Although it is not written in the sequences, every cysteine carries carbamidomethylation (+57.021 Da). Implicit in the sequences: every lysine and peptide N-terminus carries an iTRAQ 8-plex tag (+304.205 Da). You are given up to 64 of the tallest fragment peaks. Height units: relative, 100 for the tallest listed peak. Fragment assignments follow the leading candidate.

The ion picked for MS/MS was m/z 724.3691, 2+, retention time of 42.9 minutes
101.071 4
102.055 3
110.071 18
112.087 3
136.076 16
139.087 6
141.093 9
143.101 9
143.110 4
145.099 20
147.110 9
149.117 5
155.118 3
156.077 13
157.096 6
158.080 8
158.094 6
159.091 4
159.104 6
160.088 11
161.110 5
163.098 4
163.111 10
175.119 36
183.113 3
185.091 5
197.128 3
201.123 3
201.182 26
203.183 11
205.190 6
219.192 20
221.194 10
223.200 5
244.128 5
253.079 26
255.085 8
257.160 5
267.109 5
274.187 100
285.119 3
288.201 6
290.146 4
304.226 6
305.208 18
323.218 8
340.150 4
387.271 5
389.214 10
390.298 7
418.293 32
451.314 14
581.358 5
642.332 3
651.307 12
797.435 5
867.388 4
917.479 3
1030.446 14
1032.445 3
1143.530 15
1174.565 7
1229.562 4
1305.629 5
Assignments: 175.12 is y1 +R; 274.19 is y2 +V; 389.21 is y3 +D; 651.31 is y5 +FD; 867.39 is y7 +TD; 1030.45 is y8 +Y; 418.29 is b1 +I; 581.36 is b2 +Y; 797.44 is b4 +TD; 1174.57 is b7 +FDD; 158.09 is y1-NH3; 257.16 is y2-NH3; 390.30 is a1; 112.09 is R-NH3 immonium; 136.08 is Y immonium
Top candidate: IYTDFDDVR
Assignment confidence: confident
Theoretical neutral mass: 1446.7298 Da
Explained intensity: 40%
Bonds covered: 6 of 8
Protein's organism: Penaeus vannamei

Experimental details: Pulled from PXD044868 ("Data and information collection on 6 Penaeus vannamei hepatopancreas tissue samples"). Source organism: Penaeus vannamei. The sample: material: hepatopancreas; treatment: white spot syndrome virus infection; time: 12 h post infection. Protease used: trypsin. Instrument | Q Exactive HF.